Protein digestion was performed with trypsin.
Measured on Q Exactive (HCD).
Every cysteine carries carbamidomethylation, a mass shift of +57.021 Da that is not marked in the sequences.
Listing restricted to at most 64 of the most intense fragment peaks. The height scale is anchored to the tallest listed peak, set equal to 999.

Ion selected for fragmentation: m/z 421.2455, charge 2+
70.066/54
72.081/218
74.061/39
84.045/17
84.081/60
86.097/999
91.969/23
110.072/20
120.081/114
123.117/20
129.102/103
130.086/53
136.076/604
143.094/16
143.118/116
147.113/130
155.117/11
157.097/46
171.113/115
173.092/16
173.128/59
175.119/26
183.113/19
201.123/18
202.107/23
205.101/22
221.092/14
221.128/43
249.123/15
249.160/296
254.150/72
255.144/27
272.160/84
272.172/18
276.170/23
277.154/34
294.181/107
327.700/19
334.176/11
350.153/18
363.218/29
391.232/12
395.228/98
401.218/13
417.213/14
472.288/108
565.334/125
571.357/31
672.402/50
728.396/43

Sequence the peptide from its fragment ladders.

For precursor m/z 421.2455 and charge 2+: neutral mass 840.476 Da.

y ladder, starting at 19.018 for water plus a proton, read from the C-terminus:
y1 147.113: +128.095 = K
y2 294.181: +147.068 = F
y3 395.228: +101.047 = T
y5 565.334: +170.106 = tentatively A + V, or G + L/I, order unknown
y6 728.396: +163.062 = Y
What is left from the last y ion to MH+: 113.09 = L/I

The b series is read from the N-terminus and starts from a proton (1.007):
b2 277.154: +276.147 = tentatively L/I + Y, order unknown
b3 334.176: +57.022 = G

Between the cleavages of b 334.176 and y 395.228, by the precursor mass: 113.09 = L/I

The matched sequence, LYGITFK, has a theoretical mass of 840.475 Da. Telling L from I takes more than these masses.

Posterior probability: 99%
Labelled peaks: imm T at 74.06, imm K-NH3 at 84.08, imm L/I at 86.10, imm F at 120.08, y1-H2O at 129.10, y1-NH3 at 130.09, imm Y at 136.08, y1 at 147.11, int YG at 221.09, int TF-CO at 221.13, int TF at 249.12, a2 at 249.16, y2-H2O at 276.17, b2 at 277.15, y2 at 294.18, b3 at 334.18, y3 at 395.23, y5 at 565.33, y6 at 728.40
Further peaks fit a co-eluting peptide: VATVSLPR (2+), giving b2 at 171.11, y1 at 175.12, b3 at 272.16, y2 at 272.17, y4 at 472.29, y5 at 571.36, y6 at 672.40